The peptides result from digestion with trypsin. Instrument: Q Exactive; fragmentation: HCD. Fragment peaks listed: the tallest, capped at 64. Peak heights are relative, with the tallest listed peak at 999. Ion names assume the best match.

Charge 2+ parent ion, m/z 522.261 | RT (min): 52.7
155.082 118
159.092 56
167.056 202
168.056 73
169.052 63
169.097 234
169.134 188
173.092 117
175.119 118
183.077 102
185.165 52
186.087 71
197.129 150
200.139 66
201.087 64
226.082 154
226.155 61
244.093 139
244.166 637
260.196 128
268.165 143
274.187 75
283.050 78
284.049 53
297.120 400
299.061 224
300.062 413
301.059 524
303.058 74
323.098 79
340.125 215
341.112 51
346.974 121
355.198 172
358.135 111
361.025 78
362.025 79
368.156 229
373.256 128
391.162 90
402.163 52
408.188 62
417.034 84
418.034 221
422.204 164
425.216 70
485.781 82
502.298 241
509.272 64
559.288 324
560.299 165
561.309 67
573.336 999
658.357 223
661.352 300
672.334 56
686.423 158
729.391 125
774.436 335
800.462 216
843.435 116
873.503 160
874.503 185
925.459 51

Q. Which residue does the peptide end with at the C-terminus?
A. K, that is, lysine.

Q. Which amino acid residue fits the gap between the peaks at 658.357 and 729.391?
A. The separation is 71.034, consistent with alanine (A) at residue mass 71.037.

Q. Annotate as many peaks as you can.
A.
ion	m/z
y2 +PK	244.166
y4 +WE	559.288
y5 +V	658.357
y6 +A	729.391
y7 +N	843.435
b2 +EA	201.087
y2-H2O	226.155
y3-H2O	355.198
b2-H2O	183.077
b3-H2O	297.120
b4-H2O	368.156
a2	173.092
Imm-W	159.092

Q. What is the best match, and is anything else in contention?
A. EANAVWEPK
Estimated probability: 99%
Close rivals: none close
Probably co-isolated: ENNIAEVVR (2+, m/z 522.28): y1 175.119, b2 244.093, y2 274.187, b3 358.135, y3 373.256, y4 502.298, y5 573.336, y6 686.423, y7 800.462